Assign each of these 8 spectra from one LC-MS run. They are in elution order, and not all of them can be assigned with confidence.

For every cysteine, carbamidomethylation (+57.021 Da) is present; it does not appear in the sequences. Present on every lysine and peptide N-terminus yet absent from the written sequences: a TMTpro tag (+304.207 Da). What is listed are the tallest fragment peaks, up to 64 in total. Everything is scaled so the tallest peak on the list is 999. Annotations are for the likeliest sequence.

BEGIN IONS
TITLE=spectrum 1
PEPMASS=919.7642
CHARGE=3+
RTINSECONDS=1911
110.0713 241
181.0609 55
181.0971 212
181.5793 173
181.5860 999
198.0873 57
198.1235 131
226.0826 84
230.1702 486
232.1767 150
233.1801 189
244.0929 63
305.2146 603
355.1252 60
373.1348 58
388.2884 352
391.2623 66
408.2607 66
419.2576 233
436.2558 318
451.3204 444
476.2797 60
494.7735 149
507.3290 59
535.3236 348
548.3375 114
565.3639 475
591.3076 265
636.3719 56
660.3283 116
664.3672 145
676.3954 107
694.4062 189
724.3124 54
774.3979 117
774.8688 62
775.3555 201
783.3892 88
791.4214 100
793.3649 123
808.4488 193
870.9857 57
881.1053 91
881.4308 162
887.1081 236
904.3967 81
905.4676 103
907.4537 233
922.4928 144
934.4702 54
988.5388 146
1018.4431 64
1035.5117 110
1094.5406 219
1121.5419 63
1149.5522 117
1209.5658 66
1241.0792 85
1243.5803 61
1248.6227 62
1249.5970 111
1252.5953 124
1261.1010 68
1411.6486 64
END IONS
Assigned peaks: [(451.3204, "y1"), (565.3639, "y2"), (694.4062, "y3"), (808.4488, "y4"), (922.4928, "y5"), (1094.5406, "y7"), (1209.5658, "y8"), (419.2576, "b1"), (476.2797, "b2"), (591.3076, "b3"), (774.8688, "b8(2+)"), (548.3375, "y2-NH3"), (676.3954, "y3-H2O"), (791.4214, "y4-NH3"), (905.4676, "y5-NH3"), (934.4702, "y11-NH3(2+)"), (660.3283, "b4-H3PO4"), (775.3555, "b5-H3PO4"), (904.3967, "b6-H3PO4"), (1018.4431, "b7-H3PO4"), (783.3892, "b9-H3PO4(2+)"), (391.2623, "a1"), (887.1081, "prec-H3PO4(3+)"), (305.2146, "tag ion")]
What it could be:
#1 NGDS(ph)DENKN(deam)GDNNENK, 90%

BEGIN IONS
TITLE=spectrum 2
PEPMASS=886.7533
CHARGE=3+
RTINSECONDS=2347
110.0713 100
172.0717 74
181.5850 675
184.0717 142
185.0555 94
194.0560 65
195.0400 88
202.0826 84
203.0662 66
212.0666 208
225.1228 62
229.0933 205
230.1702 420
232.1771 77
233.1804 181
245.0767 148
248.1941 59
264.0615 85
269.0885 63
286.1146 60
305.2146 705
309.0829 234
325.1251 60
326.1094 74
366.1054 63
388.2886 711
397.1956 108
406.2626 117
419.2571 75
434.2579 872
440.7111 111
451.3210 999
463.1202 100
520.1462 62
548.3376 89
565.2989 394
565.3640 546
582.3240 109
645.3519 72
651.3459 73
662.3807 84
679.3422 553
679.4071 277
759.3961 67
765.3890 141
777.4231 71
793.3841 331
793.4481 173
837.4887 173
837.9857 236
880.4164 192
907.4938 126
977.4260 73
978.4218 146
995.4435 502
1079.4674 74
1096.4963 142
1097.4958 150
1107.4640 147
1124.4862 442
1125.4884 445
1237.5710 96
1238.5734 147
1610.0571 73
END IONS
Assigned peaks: [(451.3210, "y1"), (565.3640, "y2"), (679.4071, "y3"), (793.4481, "y4"), (907.4938, "y5"), (434.2579, "b1"), (565.2989, "b2"), (679.3422, "b3"), (793.3841, "b4"), (880.4164, "b5"), (995.4435, "b6"), (1124.4862, "b7"), (1237.5710, "b8"), (548.3376, "y2-NH3"), (662.3807, "y3-NH3"), (977.4260, "b6-H2O"), (978.4218, "b6-NH3"), (1107.4640, "b7-NH3"), (406.2626, "a1"), (651.3459, "a3"), (765.3890, "a4"), (1096.4963, "a7"), (172.0717, "int. NG"), (184.0717, "int. NS-H2O"), (185.0555, "int. SD-H2O"), (202.0826, "int. NS"), (203.0662, "int. SD"), (229.0933, "int. NN"), (245.0767, "int. DE"), (286.1146, "int. NGN"), (305.2146, "tag ion"), (1097.4958, "a7 iso1"), (1125.4884, "b7 iso1"), (1238.5734, "b8 iso1")]
What it could be:
#1 EMNNSDELNGNNNNNNNK with an M+1 precursor, 75%
#2 EMNNSDELN(deam)GNNNNNNNK, 10%
The extra dalton could be deamidation or an isotope peak.

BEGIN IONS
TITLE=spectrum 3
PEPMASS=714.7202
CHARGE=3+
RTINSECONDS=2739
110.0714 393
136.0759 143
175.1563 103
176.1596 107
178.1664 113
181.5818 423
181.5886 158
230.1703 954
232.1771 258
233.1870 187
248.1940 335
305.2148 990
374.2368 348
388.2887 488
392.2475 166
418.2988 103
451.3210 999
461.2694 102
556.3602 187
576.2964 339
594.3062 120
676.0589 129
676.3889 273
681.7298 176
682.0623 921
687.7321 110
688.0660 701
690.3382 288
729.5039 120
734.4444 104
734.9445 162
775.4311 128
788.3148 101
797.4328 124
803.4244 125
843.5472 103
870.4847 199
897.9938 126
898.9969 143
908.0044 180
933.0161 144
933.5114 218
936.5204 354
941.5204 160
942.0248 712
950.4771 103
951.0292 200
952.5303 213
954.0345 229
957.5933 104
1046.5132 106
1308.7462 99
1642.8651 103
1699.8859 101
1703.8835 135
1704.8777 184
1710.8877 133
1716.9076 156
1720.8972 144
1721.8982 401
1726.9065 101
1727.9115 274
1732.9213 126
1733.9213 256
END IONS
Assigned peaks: [(451.3210, "y1"), (556.3602, "y4(2+)"), (734.4444, "y7(2+)"), (392.2475, "b1"), (788.3148, "b4"), (461.2694, "b2-H3PO4"), (576.2964, "b3-H3PO4"), (690.3382, "b4-H3PO4"), (803.4244, "b5-H3PO4"), (1046.5132, "b7-H3PO4"), (681.7298, "prec-H3PO4(3+)"), (305.2148, "tag ion"), (682.0623, "prec-H3PO4(3+) iso1"), (734.9445, "y7(2+) iso1")]
What it could be:
#1 SS(ph)DNLENNKK with an M+1 precursor, 90%
#2 S(ph)SDNLENNKK with an M+1 precursor, 10%
Same sequence; the site is what is uncertain.

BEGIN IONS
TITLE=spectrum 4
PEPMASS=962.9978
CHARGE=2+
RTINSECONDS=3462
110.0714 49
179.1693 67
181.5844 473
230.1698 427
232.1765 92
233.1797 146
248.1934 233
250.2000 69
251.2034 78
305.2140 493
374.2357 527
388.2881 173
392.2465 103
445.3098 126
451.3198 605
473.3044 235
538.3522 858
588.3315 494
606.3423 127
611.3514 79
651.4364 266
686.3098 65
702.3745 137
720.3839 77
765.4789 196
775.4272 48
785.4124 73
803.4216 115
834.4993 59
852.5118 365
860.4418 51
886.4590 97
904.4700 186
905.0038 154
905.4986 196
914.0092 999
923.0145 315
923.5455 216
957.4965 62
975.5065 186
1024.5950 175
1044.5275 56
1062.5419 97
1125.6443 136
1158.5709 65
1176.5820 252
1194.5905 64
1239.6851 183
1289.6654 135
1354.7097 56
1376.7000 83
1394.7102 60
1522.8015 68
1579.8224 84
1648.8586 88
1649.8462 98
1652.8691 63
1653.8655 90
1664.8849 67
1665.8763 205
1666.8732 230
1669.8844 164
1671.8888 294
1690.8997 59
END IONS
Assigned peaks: [(451.3198, "y1"), (538.3522, "y2"), (651.4364, "y3"), (765.4789, "y4"), (852.5118, "y5"), (923.5455, "y6"), (1024.5950, "y7"), (1125.6443, "y8"), (1239.6851, "y9"), (1354.7097, "y10"), (686.3098, "b3"), (834.4993, "y5-H2O"), (473.3044, "b2-H3PO4"), (588.3315, "b3-H3PO4"), (702.3745, "b4-H3PO4"), (803.4216, "b5-H3PO4"), (904.4700, "b6-H3PO4"), (975.5065, "b7-H3PO4"), (1062.5419, "b8-H3PO4"), (1176.5820, "b9-H3PO4"), (1289.6654, "b10-H3PO4"), (1376.7000, "b11-H3PO4"), (914.0092, "prec-H3PO4(2+)"), (305.2140, "tag ion")]
What it could be:
#1 S(ph)VN(deam)NTTASNISK, 90%

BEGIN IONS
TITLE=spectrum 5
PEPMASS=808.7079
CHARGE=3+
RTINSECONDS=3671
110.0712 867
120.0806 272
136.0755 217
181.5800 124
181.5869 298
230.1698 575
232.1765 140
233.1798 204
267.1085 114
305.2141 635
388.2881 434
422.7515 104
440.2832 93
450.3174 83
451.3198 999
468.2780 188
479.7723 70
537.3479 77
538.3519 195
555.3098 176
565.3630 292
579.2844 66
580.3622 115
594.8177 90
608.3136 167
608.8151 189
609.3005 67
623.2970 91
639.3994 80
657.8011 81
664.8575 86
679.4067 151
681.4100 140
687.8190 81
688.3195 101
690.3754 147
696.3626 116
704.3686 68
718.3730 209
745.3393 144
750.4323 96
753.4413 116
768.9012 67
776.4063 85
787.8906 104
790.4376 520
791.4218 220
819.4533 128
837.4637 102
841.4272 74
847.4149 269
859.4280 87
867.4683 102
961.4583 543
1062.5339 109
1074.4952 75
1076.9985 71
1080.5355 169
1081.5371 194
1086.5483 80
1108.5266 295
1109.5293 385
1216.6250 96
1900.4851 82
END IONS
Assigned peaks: [(451.3198, "y1"), (580.3622, "y2"), (681.4100, "y3"), (468.2780, "b1"), (555.3098, "b2"), (718.3730, "b3"), (847.4149, "b4"), (961.4583, "b5"), (1108.5266, "b6"), (623.2970, "b7(2+)"), (687.8190, "b8(2+)"), (750.4323, "y4-H3PO4"), (837.4637, "y5-H3PO4"), (440.2832, "a1"), (690.3754, "a3"), (1080.5355, "a6"), (267.1085, "int. HE"), (110.0712, "imm(H)"), (120.0806, "imm(F)"), (136.0755, "imm(Y)"), (305.2141, "tag ion"), (688.3195, "b8(2+) iso1"), (1081.5371, "a6 iso1"), (1109.5293, "b6 iso1")]
What it could be:
#1 YSYENFHENSS(ph)TEK with an M+1 precursor, 75%
#2 YSYENFHENS(ph)STEK with an M+1 precursor, 20%
Same sequence; the site is what is uncertain.

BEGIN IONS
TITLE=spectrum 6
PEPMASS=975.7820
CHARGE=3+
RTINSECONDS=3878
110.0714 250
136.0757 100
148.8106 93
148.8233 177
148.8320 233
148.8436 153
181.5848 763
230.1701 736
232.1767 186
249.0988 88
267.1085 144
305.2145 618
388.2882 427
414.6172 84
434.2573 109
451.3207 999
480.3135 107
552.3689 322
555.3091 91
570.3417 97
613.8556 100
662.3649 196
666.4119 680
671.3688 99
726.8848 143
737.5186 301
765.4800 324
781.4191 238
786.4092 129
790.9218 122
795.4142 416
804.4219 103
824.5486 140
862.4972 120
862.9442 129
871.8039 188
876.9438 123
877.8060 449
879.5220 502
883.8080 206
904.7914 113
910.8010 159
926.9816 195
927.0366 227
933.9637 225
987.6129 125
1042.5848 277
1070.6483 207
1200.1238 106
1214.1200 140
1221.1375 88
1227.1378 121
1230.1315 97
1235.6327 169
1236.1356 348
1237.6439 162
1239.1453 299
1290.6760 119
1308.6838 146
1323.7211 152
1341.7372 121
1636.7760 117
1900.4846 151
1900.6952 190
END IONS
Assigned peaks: [(451.3207, "y1"), (552.3689, "y2"), (666.4119, "y3"), (765.4800, "y4"), (879.5220, "y5"), (1042.5848, "y6"), (1308.6838, "y8"), (737.5186, "b1"), (824.5486, "b2"), (987.6129, "b3"), (862.4972, "y5-NH3"), (1290.6760, "y8-H2O"), (1070.6483, "b4-H3PO4"), (1237.6439, "b5-H3PO4"), (110.0714, "imm(H)"), (136.0757, "imm(Y)"), (305.2145, "tag ion")]
What it could be:
#1 KSYT(ph)S(ph)S(ph)DEHYNVNTK, 90%

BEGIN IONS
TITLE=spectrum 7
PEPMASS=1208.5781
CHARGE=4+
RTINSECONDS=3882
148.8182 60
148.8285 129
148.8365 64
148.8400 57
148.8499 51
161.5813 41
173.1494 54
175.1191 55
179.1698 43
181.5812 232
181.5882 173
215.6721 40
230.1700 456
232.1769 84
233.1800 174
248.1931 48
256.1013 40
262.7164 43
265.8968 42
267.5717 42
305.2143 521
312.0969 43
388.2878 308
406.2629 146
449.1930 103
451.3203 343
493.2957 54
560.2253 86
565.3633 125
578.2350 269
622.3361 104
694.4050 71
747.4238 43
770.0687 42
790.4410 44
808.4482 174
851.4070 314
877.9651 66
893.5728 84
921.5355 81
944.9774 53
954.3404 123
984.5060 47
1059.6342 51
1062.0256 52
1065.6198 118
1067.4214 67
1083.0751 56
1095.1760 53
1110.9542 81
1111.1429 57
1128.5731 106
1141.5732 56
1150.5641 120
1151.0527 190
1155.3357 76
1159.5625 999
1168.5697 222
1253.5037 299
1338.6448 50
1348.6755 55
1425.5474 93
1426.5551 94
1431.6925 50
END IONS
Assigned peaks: [(451.3203, "y1"), (565.3633, "y2"), (694.4050, "y3"), (808.4482, "y4"), (921.5355, "y5"), (406.2629, "b1"), (493.2957, "b2"), (622.3361, "b3"), (851.4070, "b5"), (1150.5641, "b15(2+)"), (790.4410, "y4-H2O"), (1348.6755, "y9-H3PO4"), (305.2143, "tag ion")]
What it could be:
#1 TSENDINENKTSENDINENKT(ph)S(ph)ENDINENK with an M+2 precursor, 30%
#2 TSENDINENKTS(ph)ENDINENKTS(ph)ENDINENK with an M+2 precursor, 20%
#3 TSENDIN(deam)ENKTSENDINENKT(ph)S(ph)ENDINENK with an M+1 precursor, 10%
#4 TSENDINEN(deam)KTSENDINENKT(ph)S(ph)ENDINENK with an M+1 precursor, 10%
#5 other, 30%

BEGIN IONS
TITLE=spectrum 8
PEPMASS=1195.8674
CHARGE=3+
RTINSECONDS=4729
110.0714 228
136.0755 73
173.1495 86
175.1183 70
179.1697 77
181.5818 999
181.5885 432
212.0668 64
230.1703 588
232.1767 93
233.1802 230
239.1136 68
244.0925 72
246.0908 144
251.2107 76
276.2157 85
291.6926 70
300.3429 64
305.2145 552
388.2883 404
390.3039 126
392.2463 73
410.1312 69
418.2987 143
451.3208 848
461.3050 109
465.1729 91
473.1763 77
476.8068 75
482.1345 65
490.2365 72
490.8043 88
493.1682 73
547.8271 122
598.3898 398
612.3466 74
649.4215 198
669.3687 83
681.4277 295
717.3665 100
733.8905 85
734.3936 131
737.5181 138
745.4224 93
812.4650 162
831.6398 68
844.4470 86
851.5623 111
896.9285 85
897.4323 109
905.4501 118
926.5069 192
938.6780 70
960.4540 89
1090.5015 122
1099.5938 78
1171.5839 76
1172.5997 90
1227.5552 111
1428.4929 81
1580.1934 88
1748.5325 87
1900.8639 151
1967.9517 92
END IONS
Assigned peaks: [(451.3208, "y1"), (598.3898, "y2"), (745.4224, "y3"), (737.5181, "b1"), (851.5623, "b2"), (490.8043, "b3(2+)"), (547.8271, "b4(2+)"), (612.3466, "b5(2+)"), (669.3687, "b6(2+)"), (733.8905, "b7(2+)"), (905.4501, "b10(2+)"), (681.4277, "y3-CH4SO"), (812.4650, "y4-CH4SO"), (926.5069, "y5-CH4SO"), (896.9285, "b10-NH3(2+)"), (305.2145, "tag ion"), (734.3936, "b7(2+) iso1"), (897.4323, "b10-NH3(2+) iso1")]
What it could be:
#1 KNENENENNDEES(ph)DNMNMM(ox)FK with an M+1 precursor, 85%
#2 other, 15%

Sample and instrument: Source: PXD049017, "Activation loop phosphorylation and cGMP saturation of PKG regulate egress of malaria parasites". The sample was prepared from Plasmodium falciparum 3D7. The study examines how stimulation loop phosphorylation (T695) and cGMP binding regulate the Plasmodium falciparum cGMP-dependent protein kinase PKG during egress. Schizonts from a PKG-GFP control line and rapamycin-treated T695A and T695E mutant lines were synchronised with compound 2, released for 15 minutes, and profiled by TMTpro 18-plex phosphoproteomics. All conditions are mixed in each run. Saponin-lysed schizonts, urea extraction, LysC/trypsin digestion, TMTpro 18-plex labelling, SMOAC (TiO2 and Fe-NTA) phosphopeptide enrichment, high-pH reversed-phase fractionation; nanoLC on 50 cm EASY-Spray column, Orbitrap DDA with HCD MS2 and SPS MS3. Conditions of this sample: strain: 3D7; material: schizonts; treatment: compound 2 for 2 h then washout for 15 min; extract: phosphopeptides (SMOAC TiO2 and Fe-NTA), high pH reversed-phase fraction; tmt mix: PKG-GFP control, pkg T695A and pkg T695E lines (rapamycin treated), 3 biological x 2 technical replicates; fraction: 4. Digested with trypsin. Instrument used: Orbitrap Eclipse. Fragmentation used: HCD.